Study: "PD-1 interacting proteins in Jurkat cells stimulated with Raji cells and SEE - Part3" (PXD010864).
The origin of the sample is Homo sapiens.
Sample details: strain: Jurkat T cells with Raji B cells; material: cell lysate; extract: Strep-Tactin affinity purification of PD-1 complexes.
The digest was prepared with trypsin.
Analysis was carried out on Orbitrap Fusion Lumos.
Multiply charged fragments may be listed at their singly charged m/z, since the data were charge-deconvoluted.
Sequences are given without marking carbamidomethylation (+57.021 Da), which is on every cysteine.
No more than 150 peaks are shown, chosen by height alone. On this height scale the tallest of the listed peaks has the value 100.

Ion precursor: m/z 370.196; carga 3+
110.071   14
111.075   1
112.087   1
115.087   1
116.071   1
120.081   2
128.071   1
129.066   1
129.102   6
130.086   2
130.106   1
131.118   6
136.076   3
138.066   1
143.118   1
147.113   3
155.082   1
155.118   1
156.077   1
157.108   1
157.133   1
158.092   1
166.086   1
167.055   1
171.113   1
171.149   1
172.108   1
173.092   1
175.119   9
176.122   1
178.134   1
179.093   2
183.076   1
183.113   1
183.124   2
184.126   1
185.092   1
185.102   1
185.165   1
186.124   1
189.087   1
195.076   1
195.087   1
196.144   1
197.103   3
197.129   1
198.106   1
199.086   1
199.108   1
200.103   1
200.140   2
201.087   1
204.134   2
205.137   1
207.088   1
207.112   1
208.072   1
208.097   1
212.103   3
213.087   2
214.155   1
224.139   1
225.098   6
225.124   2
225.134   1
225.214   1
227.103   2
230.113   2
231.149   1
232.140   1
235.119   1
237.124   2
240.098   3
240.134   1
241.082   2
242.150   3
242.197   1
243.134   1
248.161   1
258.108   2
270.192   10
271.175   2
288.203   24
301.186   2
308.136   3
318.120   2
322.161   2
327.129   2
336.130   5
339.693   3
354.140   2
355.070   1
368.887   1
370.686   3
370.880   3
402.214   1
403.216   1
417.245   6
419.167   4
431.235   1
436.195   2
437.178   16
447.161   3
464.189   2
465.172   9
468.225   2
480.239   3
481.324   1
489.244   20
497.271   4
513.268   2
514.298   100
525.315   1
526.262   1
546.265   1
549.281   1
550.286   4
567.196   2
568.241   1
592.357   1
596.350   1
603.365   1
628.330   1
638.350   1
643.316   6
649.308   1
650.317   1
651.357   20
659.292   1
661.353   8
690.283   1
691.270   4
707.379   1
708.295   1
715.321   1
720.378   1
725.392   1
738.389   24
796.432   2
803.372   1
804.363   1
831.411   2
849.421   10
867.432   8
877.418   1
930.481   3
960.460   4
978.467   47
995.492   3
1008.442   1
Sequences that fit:
* IQESHPELR (99%)
PTMs: none; Elemental formula: C47H77N15O16; Cleavages seen: 8 of 8; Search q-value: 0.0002; From protein: Sideroflexin-1 (SFXN1, Q9H9B4); Location: 306-314; Neutral mass: 1107.566 Da
Peak identities:
175.119 y1
288.203 y2
417.245 y3
514.298 y4
651.357 y5
738.389 y6
867.432 y7
995.492 y8
242.150 b2
157.108 y1-H2O
158.092 y1-NH3
270.192 y2-H2O
271.175 y2-NH3
497.271 y4-NH3
720.378 y6-H2O
849.421 y7-H2O
978.467 y8-NH3
489.244 y8-H2O++
224.139 b2-H2O
225.124 b2-NH3
803.372 b7-H2O
214.155 a2
197.103 internal SH-CO
199.108 internal PE-CO
207.088 internal SH-H2O
225.098 internal SH
227.103 internal PE
230.113 internal QE-CO
235.119 internal HP
240.098 internal QE-H2O
243.134 internal EL
258.108 internal QE
336.130 internal ESH-H2O
354.140 internal ESH
110.071 H immonium
112.087 R-NH3 immonium
111.075 H immonium iso1
176.122 y1 iso1
198.106 internal SH-CO iso1